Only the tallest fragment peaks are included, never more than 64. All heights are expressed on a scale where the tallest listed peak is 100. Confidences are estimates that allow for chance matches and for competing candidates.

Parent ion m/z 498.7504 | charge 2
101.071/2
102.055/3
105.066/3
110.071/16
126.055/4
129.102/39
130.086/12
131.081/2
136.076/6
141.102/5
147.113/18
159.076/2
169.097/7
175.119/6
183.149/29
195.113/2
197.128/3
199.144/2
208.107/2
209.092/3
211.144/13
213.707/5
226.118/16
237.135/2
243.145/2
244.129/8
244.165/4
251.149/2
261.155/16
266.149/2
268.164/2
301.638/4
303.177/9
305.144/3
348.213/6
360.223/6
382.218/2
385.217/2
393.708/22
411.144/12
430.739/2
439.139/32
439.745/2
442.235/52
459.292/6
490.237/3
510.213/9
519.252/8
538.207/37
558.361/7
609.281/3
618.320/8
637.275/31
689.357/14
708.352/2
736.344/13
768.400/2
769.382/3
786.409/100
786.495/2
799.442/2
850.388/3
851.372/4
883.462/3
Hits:
- C(+39.99)SAHVVVNK, probability 70%
Measured neutral mass: 995.486 Da
Assignments:
129.102: y1-H2O
538.207: b5
439.139: b4
637.275: b6
147.113: y1
110.071: immonium H
261.155: y2
736.344: b7
130.086: y1-NH3
411.144: a4
510.213: a5
244.129: y2-NH3
558.361: y5
459.292: y4
360.223: y3
348.213: y6^2+
609.281: a6
490.237: precursor-NH3^2+
850.388: b8
243.145: y2-H2O
708.352: a7

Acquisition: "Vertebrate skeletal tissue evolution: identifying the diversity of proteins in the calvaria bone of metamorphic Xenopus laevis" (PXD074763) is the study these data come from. The sample analysed here came from Xenopus laevis. Stage NF60 calvaria cleaned with collagenase/trypsin and dried, chondroitinase-treated, then extracted sequentially with 4 M guanidine (E1) and 0.5 M EDTA (E2). SP3 cleanup and trypsin digestion, reversed-phase nanoLC on UltiMate 3000 with Q Exactive HF-X, HCD. Sample conditions: material: calvaria bone (frontoparietal); time: stage NF60 (metamorphic tadpole). Protein digestion was performed with trypsin. Fragment spectra were generated by HCD and measured on Q Exactive HF-X.